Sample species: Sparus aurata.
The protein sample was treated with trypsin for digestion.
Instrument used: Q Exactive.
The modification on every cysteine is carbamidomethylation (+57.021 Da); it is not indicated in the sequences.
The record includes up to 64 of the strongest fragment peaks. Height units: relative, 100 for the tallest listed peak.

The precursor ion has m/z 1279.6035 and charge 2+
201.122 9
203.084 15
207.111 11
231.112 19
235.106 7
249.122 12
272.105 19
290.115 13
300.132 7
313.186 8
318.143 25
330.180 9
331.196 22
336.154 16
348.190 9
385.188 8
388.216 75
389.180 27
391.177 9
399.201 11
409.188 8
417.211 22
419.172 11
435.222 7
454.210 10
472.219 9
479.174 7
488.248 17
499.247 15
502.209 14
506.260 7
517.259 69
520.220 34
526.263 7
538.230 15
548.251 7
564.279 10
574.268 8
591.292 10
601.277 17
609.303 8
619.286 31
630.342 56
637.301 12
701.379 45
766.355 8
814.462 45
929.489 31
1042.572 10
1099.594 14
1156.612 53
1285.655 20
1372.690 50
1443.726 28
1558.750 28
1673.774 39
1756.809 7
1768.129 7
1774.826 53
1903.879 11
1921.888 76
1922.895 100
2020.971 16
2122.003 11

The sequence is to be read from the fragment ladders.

The precursor has m/z 1279.6035 and charge 2+, which gives a neutral mass of 2557.192 Da.

y ions, from the C-terminus, starting at water plus a proton (19.018):
y(n) 331.196: +312.178 = an unread stretch
y(n) 388.216: +57.020 = G
y(n) 517.259: +129.043 = E
y(n) 630.342: +113.083 = L/I
y(n) 701.379: +71.037 = A
y(n) 814.462: +113.083 = L/I
y(n) 929.489: +115.027 = D
y(n) 1042.572: +113.083 = L/I
y(n) 1099.594: +57.022 = G
y(n) 1156.612: +57.018 = G
y(n) 1285.655: +129.043 = E
y(n) 1372.690: +87.035 = S
y(n) 1443.726: +71.036 = A
y(n) 1558.750: +115.024 = D
y(n) 1673.774: +115.024 = D
y(n) 1774.826: +101.052 = T
y(n) 1921.888: +147.062 = F
y(n) 2020.971: +99.083 = V
y(n) 2122.003: +101.032 = T
Mass difference, last y ion to MH+: 436.20 = an unread stretch

Series: b; read from: N-terminus; start: a proton (1.007):
b2 203.084: +202.077 = possibly A + M, or D + S, or T + T
b3 290.115: +87.031 = S
b5 538.230: +248.115 = possibly F + T
b6 637.301: +99.071 = V

Given the precursor mass, the b ion at 290.115 and the y ion at 2122.003 break bonds that are 147.09 apart: F

Combined: (202.077 Da)SFTVFTDDASEGGLDLALEG(312.178 Da). These steps give only the mass of each gap. L stands for leucine or isoleucine, which have the same mass.

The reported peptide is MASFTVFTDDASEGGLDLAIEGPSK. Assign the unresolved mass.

The gap of 202.077 is MA, calculated 202.078.
The gap of 312.178 is PSK, calculated 312.180.
Whole peptide: calculated 2557.189 Da, measured 2557.192.

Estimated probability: 0.99
Matched peaks:
TV internal	201.122
b2	203.084
SF-CO internal	207.111
FT-H2O internal	231.112
SF internal	235.106
FT internal	249.122
b3-H2O	272.105
b3	290.115
y3-H2O	313.186
SFT-H2O internal	318.143
FTV-H2O internal	330.180
y3	331.196
SFT internal	336.154
FTV internal	348.190
y4	388.216
b4-H2O	419.172
SFTV internal	435.222
FTDD internal	479.174
y5-H2O	499.247
y5	517.259
b5-H2O	520.220
b5	538.230
a6	609.303
b6-H2O	619.286
y6	630.342
b6	637.301
y7	701.379
b7-H2O	766.355
y8	814.462
y9	929.489
y10	1042.572
y11	1099.594
y12	1156.612
y13	1285.655
y14	1372.690
y15	1443.726
y16	1558.750
y17	1673.774
y18-H2O	1756.809
y18	1774.826
y19-H2O	1903.879
y19	1921.888
y19 isotope	1922.895
y20	2020.971
y21	2122.003